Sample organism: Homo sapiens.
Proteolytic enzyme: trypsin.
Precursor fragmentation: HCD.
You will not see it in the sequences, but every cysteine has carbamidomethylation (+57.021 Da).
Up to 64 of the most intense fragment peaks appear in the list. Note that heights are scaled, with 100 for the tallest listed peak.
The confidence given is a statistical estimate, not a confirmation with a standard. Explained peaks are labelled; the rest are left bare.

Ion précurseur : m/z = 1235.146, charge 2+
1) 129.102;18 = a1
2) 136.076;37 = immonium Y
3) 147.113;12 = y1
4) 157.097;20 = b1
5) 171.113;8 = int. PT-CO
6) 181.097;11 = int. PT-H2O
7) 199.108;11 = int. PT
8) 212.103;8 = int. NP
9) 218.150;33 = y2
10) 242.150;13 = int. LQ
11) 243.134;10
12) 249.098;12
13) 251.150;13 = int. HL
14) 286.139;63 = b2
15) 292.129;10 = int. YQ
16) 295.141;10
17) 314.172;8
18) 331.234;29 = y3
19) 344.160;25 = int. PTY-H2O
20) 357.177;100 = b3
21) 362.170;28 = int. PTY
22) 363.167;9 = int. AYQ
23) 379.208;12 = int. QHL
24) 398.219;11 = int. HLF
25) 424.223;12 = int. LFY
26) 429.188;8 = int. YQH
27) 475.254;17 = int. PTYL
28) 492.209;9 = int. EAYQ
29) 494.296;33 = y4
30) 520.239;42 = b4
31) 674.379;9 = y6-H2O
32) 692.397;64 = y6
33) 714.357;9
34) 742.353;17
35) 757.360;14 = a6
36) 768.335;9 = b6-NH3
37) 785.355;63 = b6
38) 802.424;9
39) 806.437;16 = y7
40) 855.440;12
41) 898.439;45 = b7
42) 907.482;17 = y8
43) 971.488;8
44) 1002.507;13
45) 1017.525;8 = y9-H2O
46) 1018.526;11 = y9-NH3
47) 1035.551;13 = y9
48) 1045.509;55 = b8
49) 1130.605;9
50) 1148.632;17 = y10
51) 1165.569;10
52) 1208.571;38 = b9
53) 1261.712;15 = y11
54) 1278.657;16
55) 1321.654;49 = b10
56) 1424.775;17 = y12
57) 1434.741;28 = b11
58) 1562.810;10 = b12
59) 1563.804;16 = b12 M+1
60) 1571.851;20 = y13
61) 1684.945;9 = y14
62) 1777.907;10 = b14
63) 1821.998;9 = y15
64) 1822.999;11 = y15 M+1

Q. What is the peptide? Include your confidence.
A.
1. [Carbamyl]-LEAYQHLFYLLQTNPTYLAK [confident, 99%]